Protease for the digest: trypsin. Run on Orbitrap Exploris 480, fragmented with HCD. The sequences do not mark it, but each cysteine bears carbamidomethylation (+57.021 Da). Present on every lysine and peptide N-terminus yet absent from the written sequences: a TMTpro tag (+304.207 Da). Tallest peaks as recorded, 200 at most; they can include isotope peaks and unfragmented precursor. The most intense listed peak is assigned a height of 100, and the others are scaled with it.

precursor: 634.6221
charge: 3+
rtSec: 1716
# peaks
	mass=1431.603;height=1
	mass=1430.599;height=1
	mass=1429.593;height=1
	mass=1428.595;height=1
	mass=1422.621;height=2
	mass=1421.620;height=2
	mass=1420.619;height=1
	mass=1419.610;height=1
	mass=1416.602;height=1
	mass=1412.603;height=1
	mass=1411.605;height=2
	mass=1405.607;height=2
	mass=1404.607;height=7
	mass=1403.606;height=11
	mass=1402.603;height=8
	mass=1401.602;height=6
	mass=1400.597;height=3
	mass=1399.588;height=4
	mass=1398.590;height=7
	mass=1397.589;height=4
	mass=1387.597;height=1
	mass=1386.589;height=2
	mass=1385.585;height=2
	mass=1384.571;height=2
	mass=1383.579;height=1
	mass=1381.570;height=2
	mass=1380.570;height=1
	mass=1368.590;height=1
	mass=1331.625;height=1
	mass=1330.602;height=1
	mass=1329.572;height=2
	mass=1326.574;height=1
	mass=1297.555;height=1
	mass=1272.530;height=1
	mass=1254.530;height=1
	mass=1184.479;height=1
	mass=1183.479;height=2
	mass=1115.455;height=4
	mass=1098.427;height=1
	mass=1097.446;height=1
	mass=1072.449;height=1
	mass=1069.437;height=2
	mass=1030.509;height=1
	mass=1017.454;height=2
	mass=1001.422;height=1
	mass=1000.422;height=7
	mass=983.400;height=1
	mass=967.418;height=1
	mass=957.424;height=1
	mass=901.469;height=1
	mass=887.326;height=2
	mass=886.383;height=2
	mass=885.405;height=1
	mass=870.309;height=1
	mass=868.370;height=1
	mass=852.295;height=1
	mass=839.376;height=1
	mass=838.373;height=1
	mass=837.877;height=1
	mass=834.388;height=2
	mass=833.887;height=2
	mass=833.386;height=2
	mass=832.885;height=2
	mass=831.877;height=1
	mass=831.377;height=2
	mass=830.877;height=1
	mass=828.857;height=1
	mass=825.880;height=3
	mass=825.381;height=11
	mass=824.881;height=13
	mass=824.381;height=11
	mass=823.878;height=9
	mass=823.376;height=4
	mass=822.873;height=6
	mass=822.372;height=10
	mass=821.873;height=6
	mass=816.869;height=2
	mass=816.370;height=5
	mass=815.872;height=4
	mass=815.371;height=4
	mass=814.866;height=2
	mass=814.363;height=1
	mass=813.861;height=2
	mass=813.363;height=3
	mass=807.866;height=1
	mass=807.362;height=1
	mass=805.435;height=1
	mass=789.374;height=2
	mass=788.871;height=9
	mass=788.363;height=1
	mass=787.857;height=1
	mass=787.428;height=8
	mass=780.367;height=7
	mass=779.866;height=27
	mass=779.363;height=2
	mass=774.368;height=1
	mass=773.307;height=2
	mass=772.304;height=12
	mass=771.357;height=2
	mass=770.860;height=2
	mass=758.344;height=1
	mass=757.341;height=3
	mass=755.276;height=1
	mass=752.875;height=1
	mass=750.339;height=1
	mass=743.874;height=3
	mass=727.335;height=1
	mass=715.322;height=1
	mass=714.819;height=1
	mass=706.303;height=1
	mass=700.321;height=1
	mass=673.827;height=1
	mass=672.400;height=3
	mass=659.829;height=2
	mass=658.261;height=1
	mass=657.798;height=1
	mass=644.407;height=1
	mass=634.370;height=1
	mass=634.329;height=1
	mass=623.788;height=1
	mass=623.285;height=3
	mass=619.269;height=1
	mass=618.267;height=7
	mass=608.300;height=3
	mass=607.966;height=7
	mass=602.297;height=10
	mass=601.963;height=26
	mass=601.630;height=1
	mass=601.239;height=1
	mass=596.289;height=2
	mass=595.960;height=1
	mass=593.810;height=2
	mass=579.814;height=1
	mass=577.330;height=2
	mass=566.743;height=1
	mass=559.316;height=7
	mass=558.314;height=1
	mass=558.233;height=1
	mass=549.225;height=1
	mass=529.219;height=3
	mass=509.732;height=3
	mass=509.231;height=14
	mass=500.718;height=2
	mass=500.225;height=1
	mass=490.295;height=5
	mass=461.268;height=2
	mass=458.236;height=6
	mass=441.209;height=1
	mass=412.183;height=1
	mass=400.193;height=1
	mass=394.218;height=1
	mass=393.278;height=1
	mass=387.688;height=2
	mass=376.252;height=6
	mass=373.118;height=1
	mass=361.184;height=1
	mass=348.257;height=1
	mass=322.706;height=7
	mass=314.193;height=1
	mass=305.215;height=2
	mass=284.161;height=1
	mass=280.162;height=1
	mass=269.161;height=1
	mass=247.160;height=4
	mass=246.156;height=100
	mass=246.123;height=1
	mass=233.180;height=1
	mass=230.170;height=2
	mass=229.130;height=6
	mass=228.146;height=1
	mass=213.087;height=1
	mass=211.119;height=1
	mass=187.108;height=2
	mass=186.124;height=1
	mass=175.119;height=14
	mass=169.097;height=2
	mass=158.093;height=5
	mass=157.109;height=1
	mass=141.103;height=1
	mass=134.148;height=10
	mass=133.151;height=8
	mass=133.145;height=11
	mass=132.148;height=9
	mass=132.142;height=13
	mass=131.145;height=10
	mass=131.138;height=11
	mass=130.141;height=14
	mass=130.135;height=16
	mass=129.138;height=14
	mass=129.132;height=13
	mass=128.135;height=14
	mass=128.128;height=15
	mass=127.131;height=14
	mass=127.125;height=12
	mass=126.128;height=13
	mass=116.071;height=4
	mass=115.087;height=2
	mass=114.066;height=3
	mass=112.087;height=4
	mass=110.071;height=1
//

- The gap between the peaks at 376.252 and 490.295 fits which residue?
  gap=114.043; residue=asparagine (N); residue mass=114.043

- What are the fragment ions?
  175.119 → y1 +R
246.156 → y2 +A
361.184 → y3 +D
458.236 → y4 +P
618.267 → y5 +C
774.368 → y6 +R
387.688 → y6 2+
1017.454 → y8 +NE
509.231 → y8 2+
566.743 → y9 2+ +D
623.285 → y10 2+ +L
376.252 → b1 +A
490.295 → b2 +N
885.405 → b5 +S[Phospho]LD
828.857 → b11 2+
157.109 → y1-H2O
158.093 → y1-NH3
228.146 → y2-H2O
229.130 → y2-NH3
441.209 → y4-NH3
601.239 → y5-NH3
757.341 → y6-NH3
886.383 → y7-NH3
1000.422 → y8-NH3
500.225 → y8-H2O 2+
500.718 → y8-NH3 2+
1115.455 → y9-NH3
558.233 → y9-NH3 2+
657.798 → y11-H3PO4 2+
714.819 → y12-H3PO4 2+
559.316 → b3-H3PO4
672.400 → b4-H3PO4
787.428 → b5-H3PO4
868.370 → b5-NH3
901.469 → b6-H3PO4
1030.509 → b7-H3PO4
593.810 → b8-H3PO4 2+
673.827 → b9-H3PO4 2+
779.866 → b11-H3PO4 2+
348.257 → a1
601.963 → precursor-H3PO4 3+
213.087 → PD internal
373.118 → CPD internal
400.193 → NER internal
529.219 → RCPD internal
112.087 → immonium R-NH3
305.215 → tag ion
126.128 → tag reporter
127.125 → tag reporter
127.131 → tag reporter
128.128 → tag reporter
128.135 → tag reporter
129.132 → tag reporter
129.138 → tag reporter
130.135 → tag reporter
130.141 → tag reporter
131.138 → tag reporter
131.145 → tag reporter
132.142 → tag reporter
132.148 → tag reporter
133.145 → tag reporter
133.151 → tag reporter
134.148 → tag reporter
247.160 → y2 isotope
509.732 → y8 2+ isotope
602.297 → precursor-H3PO4 3+ isotope
619.269 → y5 isotope
623.788 → y10 2+ isotope
715.322 → y12-H3PO4 2+ isotope
758.344 → y6-NH3 isotope
780.367 → b11-H3PO4 2+ isotope
1001.422 → y8-NH3 isotope

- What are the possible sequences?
  ANS[Phospho]LDNERCPDAR 99%